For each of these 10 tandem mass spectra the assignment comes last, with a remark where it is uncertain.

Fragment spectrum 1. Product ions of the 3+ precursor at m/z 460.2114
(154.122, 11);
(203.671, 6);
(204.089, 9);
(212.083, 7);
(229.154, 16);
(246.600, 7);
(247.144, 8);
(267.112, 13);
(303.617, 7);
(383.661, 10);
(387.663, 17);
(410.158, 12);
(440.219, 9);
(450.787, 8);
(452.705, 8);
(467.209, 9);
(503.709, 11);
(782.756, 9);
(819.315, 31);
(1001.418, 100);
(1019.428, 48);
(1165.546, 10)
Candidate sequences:
  DNWHEHISMPL	75%
Interpreted peaks: 229.154 y2, 410.158 b6(2+), 819.315 b6, 1001.418 b8-H2O, 1019.428 b8

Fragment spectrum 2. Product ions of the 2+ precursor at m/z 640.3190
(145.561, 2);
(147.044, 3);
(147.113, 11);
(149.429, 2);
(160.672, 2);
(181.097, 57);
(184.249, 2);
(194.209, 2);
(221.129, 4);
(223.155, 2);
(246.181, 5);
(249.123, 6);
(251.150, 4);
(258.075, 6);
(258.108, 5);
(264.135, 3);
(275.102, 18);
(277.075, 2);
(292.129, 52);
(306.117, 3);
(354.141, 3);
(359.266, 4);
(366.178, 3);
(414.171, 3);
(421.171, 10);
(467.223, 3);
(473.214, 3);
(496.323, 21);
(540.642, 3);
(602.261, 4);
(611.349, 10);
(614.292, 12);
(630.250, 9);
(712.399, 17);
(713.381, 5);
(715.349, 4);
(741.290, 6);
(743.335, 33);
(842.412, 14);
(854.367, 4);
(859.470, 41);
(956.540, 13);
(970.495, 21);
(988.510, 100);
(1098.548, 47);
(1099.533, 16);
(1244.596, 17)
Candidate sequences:
  YQEFTDHLVK	99%
Calculated mass: 1278.6245 Da | Bonds covered: 8 of 9 | Residues the ladder does not order: Y1-Q2
Interpreted peaks: 147.113 y1, 221.129 internal FT-CO, 223.155 internal HL-CO, 246.181 y2, 249.123 internal FT, 251.150 internal HL, 258.108 internal QE, 264.135 a2, 275.102 b2-NH3, 292.129 b2, 354.141 internal TDH, 359.266 y3, 366.178 internal DHL, 421.171 b3, 467.223 internal TDHL, 496.323 y4, 611.349 y5, 712.399 y6, 859.470 y7, 970.495 y8-H2O, 988.510 y8, 1098.548 y9-H2O, 1099.533 y9-NH3

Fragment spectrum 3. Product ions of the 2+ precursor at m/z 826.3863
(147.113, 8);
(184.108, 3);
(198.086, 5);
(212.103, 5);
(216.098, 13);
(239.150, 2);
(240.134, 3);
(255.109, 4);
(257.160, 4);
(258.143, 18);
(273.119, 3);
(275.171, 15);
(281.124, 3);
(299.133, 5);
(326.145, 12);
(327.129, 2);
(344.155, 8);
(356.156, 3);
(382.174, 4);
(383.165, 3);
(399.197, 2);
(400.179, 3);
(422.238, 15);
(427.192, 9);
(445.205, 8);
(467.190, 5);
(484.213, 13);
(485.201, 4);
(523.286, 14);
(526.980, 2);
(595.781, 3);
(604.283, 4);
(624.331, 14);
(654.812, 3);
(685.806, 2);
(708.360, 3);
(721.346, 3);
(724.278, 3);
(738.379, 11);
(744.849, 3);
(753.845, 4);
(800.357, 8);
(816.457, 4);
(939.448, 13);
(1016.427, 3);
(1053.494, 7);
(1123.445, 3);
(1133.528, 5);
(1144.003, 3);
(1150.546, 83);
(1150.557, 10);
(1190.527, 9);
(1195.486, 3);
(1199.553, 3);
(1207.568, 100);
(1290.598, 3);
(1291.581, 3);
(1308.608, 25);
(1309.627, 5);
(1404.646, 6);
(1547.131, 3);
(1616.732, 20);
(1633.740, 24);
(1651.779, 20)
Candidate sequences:
  AGTNTGPNNSNTTFQK	99%
Calculated mass: 1650.7598 Da | Bonds covered: 11 of 15 | Residues the ladder does not order: A1-N4, N9-S10
Interpreted peaks: 147.113 y1, 198.086 internal TN-H2O, 212.103 b3-H2O, 216.098 internal TN, 255.109 internal GTN-H2O, 257.160 y2-H2O, 258.143 y2-NH3, 273.119 internal GTN, 275.171 y2, 326.145 b4-H2O, 327.129 b4-NH3, 344.155 b4, 383.165 internal GPNN, 422.238 y3, 427.192 b5-H2O, 445.205 b5, 484.213 b6-H2O, 485.201 b6-NH3, 523.286 y4, 595.781 y11-NH3(2+), 604.283 y11(2+), 624.331 y5, 654.812 y12(2+), 721.346 y6-NH3, 738.379 y6, 753.845 y14-NH3(2+), 939.448 y8, 1053.494 y9, 1133.528 y10-NH3, 1150.546 y10, 1190.527 y11-NH3, 1207.568 y11, 1290.598 y12-H2O, 1291.581 y12-NH3, 1308.608 y12, 1404.646 y13-H2O

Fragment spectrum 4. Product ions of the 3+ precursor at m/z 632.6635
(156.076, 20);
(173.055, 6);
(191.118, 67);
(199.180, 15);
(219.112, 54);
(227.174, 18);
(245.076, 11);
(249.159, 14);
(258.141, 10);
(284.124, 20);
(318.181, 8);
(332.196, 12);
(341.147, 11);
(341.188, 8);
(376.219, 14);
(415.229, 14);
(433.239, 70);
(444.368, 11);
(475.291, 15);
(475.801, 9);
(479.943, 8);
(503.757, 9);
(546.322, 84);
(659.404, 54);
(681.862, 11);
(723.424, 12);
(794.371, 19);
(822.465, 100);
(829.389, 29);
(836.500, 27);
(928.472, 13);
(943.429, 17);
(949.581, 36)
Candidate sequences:
  AFLSDPADGSLYILGTQK	90%
Calculated mass: 1894.9676 Da | Bonds covered: 8 of 17 | Residues the ladder does not order: A1-F2, S4-D5, P6-L11, T16-K18
Interpreted peaks: 173.055 internal DG, 191.118 a2, 199.180 internal IL-CO, 219.112 b2, 227.174 internal IL, 258.141 y2-NH3, 284.124 internal DPA, 332.196 b3, 341.147 internal PADG, 376.219 y3, 415.229 y4-H2O, 433.239 y4, 546.322 y5, 659.404 y6, 681.862 y13(2+), 822.465 y7

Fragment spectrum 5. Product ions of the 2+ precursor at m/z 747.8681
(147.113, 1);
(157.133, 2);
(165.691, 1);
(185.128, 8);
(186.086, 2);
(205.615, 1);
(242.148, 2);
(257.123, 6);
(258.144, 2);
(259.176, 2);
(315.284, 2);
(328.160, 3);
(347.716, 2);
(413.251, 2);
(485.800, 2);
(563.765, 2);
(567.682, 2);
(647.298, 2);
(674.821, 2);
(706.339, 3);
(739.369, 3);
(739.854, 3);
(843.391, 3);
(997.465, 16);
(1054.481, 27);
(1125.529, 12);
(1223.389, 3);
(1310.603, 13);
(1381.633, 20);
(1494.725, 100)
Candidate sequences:
  IAGQAGPGHSNTQEK	99%
Calculated mass: 1493.7223 Da | Bonds covered: 9 of 14 | Residues the ladder does not order: P7-G8, S10-E14
Interpreted peaks: 147.113 y1, 157.133 a2, 185.128 b2, 186.086 internal GQ, 242.148 b3, 257.123 internal AGQ, 258.144 y2-H2O, 328.160 internal AGQA, 647.298 y13-NH3(2+), 674.821 b14(2+), 706.339 y6, 843.391 y7, 997.465 y9, 1054.481 y10, 1125.529 y11, 1310.603 y13, 1381.633 y14, 1494.725 precursor

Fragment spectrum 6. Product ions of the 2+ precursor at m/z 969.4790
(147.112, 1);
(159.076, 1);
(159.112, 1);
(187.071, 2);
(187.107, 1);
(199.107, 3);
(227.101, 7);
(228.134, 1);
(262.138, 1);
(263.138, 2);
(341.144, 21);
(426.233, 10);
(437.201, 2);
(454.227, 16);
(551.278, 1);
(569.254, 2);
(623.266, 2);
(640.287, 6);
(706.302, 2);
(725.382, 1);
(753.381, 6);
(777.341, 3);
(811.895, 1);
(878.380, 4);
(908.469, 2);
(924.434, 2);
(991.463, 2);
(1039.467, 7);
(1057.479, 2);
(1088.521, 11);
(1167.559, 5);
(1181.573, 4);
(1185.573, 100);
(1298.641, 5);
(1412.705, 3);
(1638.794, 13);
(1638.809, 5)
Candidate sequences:
  DAIPENLPPLTAD(-18.01)FAEDK	60%
  DAIPENLPPLTADFAE(-18.01)DK	25%
Positional isomers that this scan does not fully resolve.
Interpreted peaks (top candidate): 147.112 y1, 159.076 a2, 187.071 b2, 199.107 internal PE-CO, 227.101 internal PE, 228.134 internal NL, 262.138 y2, 341.144 internal PEN, 454.227 internal IPEN, 551.278 internal PENLP, 623.266 b6-NH3, 640.287 b6, 706.302 y6, 725.382 a7, 753.381 b7, 777.341 y7, 878.380 y8, 991.463 y9, 1088.521 y10, 1167.559 y11-H2O, 1185.573 y11, 1298.641 y12, 1412.705 y13, 1638.794 y15

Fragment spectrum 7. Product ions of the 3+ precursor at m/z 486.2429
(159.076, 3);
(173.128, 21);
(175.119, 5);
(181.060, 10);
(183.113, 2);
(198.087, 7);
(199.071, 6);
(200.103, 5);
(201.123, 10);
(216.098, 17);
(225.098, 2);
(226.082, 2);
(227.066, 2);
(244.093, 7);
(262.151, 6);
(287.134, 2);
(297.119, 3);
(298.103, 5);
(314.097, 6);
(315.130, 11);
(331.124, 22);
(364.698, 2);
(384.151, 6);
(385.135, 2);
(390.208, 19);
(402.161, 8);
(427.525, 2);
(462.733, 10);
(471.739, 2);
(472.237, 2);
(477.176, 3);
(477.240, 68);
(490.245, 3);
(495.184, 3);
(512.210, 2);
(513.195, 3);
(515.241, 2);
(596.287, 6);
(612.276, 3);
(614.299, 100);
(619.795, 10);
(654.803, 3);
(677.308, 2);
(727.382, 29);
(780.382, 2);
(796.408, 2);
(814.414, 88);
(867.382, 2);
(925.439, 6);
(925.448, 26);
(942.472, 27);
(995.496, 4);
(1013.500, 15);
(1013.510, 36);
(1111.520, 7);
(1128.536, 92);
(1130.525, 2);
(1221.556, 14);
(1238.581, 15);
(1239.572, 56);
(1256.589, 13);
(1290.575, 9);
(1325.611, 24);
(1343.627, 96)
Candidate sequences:
  ISQDAQSLHSGASR	99%
Calculated mass: 1455.7066 Da | Bonds covered: 12 of 13 | Residues the ladder does not order: G11-A12
Interpreted peaks: 159.076 internal AS, 173.128 a2, 175.119 y1, 183.113 b2-H2O, 198.087 internal SQ-H2O, 200.103 internal AQ, 201.123 b2, 216.098 internal SQ, 225.098 internal HS, 244.093 internal QD, 262.151 y2, 287.134 internal AQS, 315.130 internal QDA, 331.124 internal SQD, 390.208 y4, 402.161 internal SQDA, 462.733 y9-H2O(2+), 471.739 y9(2+), 472.237 y9(2+) M+1, 477.240 y5, 515.241 b5, 596.287 y6-H2O, 614.299 y6, 619.795 y12-H2O(2+), 727.382 y7, 796.408 y8-H2O, 814.414 y8, 925.448 y9-NH3, 942.472 y9, 995.496 y10-H2O, 1013.510 y10, 1128.536 y11, 1238.581 y12-H2O, 1239.572 y12-NH3, 1256.589 y12, 1325.611 y13-H2O, 1343.627 y13

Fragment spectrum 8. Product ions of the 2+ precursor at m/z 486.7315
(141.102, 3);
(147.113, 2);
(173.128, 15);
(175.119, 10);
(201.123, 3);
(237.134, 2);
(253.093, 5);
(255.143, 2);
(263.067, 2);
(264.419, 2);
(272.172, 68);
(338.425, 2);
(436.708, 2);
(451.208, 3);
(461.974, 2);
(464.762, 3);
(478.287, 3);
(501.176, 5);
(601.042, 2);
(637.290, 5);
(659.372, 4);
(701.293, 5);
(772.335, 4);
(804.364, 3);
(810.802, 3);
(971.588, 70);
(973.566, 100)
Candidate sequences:
  TVTM(+15.99)HDPR	40%
Interpreted peaks: 173.128 a2, 175.119 y1, 201.123 b2, 255.143 y2-NH3, 272.172 y2, 501.176 internal TM(+15.99)HD, 637.290 b6-CH4SO, 701.293 b6, 772.335 y6

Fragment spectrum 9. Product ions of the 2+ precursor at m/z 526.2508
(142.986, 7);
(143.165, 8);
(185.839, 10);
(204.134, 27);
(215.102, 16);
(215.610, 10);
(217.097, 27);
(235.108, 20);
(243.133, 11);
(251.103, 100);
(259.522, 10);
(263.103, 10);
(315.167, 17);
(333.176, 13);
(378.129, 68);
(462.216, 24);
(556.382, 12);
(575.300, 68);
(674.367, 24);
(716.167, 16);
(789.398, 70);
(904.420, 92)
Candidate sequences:
  FDDVLEEGK	99%
Calculated mass: 1050.4870 Da | Bonds covered: 7 of 8 | Residues the ladder does not order: G8-K9
Interpreted peaks: 204.134 y2, 215.102 internal DV, 235.108 a2, 243.133 internal LE, 263.103 b2, 315.167 y3-H2O, 333.176 y3, 378.129 b3, 462.216 y4, 575.300 y5, 674.367 y6, 789.398 y7, 904.420 y8

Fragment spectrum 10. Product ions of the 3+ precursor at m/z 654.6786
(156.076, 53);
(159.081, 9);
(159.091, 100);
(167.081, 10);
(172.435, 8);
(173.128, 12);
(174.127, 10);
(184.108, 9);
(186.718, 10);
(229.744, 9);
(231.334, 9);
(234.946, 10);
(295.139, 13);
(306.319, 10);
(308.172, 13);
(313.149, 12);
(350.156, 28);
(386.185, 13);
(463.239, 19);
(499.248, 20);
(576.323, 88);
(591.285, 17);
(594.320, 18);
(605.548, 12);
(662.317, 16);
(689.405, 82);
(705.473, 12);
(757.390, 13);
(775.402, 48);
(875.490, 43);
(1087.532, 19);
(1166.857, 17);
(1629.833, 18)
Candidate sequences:
  YPSGSVALPSQWLLIGHH	99%
Calculated mass: 1961.0159 Da | Bonds covered: 9 of 17 | Residues the ladder does not order: Y1-V6, P9-Q11, G16-H17
Interpreted peaks: 156.076 y1, 159.091 immonium W, 295.139 internal PSQ-H2O, 308.172 internal IGH, 313.149 internal PSQ, 350.156 y3, 463.239 y4, 499.248 internal PSGSVA, 576.323 y5, 591.285 b6, 594.320 y10(2+), 662.317 b7, 689.405 y6, 757.390 b8-H2O, 775.402 b8, 875.490 y7, 1087.532 b11

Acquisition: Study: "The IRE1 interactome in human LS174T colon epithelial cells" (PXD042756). Biological source: Homo sapiens. Affinity purification mass spectrometry in LS174T colon epithelial cells compared interaction partners of FLAG-tagged IRE1beta and IRE1alpha against empty-vector control cells. Transgene expression was induced with doxycycline, with three pulldown repeats per condition. Digestion enzyme: trypsin. Measured on Q Exactive. Multiply charged fragments may be listed at their singly charged m/z, since the data were charge-deconvoluted.